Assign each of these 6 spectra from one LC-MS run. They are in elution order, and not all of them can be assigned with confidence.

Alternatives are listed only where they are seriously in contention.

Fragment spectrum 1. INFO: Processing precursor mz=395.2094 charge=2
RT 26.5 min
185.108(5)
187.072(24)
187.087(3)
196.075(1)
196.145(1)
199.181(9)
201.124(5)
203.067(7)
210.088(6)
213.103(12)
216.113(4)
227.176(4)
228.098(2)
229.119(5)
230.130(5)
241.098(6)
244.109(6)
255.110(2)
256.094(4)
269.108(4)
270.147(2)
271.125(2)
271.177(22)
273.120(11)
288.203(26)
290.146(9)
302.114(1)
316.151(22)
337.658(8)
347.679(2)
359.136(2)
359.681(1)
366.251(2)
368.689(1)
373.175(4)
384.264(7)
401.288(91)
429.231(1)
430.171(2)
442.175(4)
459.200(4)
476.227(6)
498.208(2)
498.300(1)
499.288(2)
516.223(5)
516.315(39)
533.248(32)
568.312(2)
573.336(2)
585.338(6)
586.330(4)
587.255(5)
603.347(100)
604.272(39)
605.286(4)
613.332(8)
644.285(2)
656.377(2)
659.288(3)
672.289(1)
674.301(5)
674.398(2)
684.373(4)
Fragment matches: {"y(2) +LR": 288.203, "y(3) +L": 401.288, "y(4) +D": 516.315, "y(5) +S": 603.347, "b(2) +DA": 187.072, "y(2)-NH3": 271.177, "y(3)-NH3": 384.264, "y(4)-H2O": 498.300, "y(4)-NH3": 499.288, "y(5)-H2O": 585.338, "y(6)-H2O": 656.377, "b(3)-H2O": 256.094, "internal LL-CO": 199.181, "internal DL-CO": 201.124, "internal SD": 203.067, "internal LL": 227.176, "internal DL": 229.119, "internal SDL": 316.151}
Top hit: DASDLLR
Match confidence: moderate
Observed mass: 788.404 Da

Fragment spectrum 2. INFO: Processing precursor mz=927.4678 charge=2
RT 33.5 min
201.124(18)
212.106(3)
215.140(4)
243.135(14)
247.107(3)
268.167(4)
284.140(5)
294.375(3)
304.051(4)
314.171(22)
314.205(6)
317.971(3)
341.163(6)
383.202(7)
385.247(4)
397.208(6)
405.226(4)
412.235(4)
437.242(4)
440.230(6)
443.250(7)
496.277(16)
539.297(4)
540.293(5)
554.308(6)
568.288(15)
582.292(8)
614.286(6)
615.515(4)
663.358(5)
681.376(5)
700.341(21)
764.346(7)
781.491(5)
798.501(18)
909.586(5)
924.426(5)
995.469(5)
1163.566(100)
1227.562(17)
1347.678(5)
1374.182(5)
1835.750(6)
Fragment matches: {"y(3) +VMR": 405.226, "y(6) +PM(+15.99)D": 764.346, "y(11)": 1227.562, "y(11)^2+": 614.286, "b(2) +TV": 201.124, "b(3) +L": 314.205, "b(4) +E": 443.250, "y(6)-CH4SO": 700.341, "y(9)-CH4SO": 995.469, "y(11)-CH4SO": 1163.566, "y(13)-CH4SO": 1347.678, "b(5)-H2O": 496.277}
Top hit: TVLEALPAASHPM(+15.99)DVMR
Match confidence: high
Mods: oxidation on M13 | Error: +1.9 ppm | Observed mass: 1852.921 Da

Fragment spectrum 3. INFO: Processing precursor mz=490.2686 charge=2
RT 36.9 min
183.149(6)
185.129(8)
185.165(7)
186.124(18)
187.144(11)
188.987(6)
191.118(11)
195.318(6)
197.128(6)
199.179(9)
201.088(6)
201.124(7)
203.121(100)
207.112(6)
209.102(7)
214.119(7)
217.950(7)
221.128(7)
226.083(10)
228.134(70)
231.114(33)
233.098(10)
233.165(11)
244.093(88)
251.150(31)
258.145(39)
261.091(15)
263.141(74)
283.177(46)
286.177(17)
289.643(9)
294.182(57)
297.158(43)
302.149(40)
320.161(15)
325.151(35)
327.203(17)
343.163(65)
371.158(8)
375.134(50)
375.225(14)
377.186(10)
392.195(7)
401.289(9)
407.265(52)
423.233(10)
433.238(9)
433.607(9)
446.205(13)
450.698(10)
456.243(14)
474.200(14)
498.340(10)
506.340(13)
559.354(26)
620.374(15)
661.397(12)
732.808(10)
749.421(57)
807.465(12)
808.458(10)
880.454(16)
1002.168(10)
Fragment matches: {"y(2) +FK": 294.182, "y(3) +I": 407.265, "y(4) +V": 506.340, "b(3) +MDQ": 375.134, "b(4) +V": 474.200, "a(4)": 446.205}
Top hit: MDQVVIFK
Match confidence: low
Observed mass: 978.523 Da

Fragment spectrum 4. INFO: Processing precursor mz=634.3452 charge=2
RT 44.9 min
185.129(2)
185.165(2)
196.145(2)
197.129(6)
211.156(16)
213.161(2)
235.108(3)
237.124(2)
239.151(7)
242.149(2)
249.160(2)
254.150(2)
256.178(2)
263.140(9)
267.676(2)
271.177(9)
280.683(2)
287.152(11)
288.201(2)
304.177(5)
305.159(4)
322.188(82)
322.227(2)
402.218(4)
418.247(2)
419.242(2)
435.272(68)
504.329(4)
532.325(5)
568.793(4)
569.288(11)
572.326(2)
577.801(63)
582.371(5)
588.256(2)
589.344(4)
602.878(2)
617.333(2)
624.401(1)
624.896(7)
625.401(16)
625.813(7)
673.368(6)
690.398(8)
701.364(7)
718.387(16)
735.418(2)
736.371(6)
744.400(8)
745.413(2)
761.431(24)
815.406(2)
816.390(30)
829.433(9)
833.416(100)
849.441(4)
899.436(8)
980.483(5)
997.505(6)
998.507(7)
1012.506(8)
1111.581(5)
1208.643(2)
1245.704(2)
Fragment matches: {"y(2) +RL": 288.201, "y(3) +F": 435.272, "y(6) +GED": 736.371, "y(7) +L": 849.441, "y(8) +Y": 1012.506, "y(9) +V": 1111.581, "b(2) +RV": 256.178, "b(3) +Y": 419.242, "b(4) +L": 532.325, "b(5) +G": 589.344, "b(6) +E": 718.387, "b(7) +D": 833.416, "b(8) +F": 980.483, "b(9)^2+ +R": 568.793, "y(2)-NH3": 271.177, "y(3)-NH3": 418.247, "b(2)-NH3": 239.151, "b(3)-NH3": 402.218, "b(5)-NH3": 572.326, "b(6)-NH3": 701.364, "b(7)-H2O": 815.406, "b(7)-NH3": 816.390, "a(4)": 504.329, "a(6)": 690.398, "internal VY": 263.140, "internal FR": 304.177}
Top hit: RVYLGEDFRL
Match confidence: very high
Mods: none | Error: +3.0 ppm | Observed mass: 1266.676 Da

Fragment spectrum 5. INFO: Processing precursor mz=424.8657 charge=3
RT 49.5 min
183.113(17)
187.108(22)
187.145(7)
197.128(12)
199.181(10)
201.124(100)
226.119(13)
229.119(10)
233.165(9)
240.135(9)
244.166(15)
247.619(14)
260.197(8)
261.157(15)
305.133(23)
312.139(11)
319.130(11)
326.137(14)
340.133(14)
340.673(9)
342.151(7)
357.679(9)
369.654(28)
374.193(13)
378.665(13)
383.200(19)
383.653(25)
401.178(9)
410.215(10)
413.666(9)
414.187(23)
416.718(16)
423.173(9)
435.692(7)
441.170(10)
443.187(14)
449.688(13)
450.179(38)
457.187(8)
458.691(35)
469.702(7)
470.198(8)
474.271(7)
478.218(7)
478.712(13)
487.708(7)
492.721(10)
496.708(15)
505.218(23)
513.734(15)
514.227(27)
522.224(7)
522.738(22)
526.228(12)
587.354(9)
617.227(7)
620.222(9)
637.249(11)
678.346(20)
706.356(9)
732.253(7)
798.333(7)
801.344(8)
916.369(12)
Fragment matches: no ion series assigned
Top hit: unidentified
Observed mass: 1271.575 Da

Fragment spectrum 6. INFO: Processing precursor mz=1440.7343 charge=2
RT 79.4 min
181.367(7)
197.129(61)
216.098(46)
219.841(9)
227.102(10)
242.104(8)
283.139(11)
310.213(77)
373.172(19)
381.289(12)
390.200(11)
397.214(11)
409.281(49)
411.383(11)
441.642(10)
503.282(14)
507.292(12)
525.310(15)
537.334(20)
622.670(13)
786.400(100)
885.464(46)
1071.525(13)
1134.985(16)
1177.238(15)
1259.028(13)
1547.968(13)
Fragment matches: {"y(3) +QDK": 390.200, "y(4) +I": 503.282, "y(7) +GPE": 786.400, "y(8) +V": 885.464, "b(2) +SQ": 216.098, "b(5) +PVL": 525.310, "y(3)-NH3": 373.172, "b(5)-H2O": 507.292, "internal PV": 197.129, "internal PE": 227.102, "internal QPG": 283.139, "internal PVL": 310.213, "internal PVLV": 409.281}
Top hit: SQPVLVQPGQTGAMNSTLWVGPEIQDK
Match confidence: low
Observed mass: 2879.454 Da

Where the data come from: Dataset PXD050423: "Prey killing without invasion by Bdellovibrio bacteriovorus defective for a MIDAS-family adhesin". Proteomics of empty E. coli prey bdelloplasts left after predation by a Bdellovibrio bacteriovorus mutant lacking the MIDAS adhesin gene bd0875. The aim was to show that predator proteins secreted during failed invasion remain in the dead prey. A single enriched sample was analysed. Conditions of this sample: organism: Escherichia coli prey with Bdellovibrio bacteriovorus predator; strain: B. bacteriovorus HD100 Δbd0875 on E. coli S17-1; material: empty bdelloplasts enriched by Percoll gradient; genotype: predator deletion of bd0875 (MIDAS adhesin). For digestion, trypsin was used. Fragmentation by HCD; spectra measured on Q Exactive.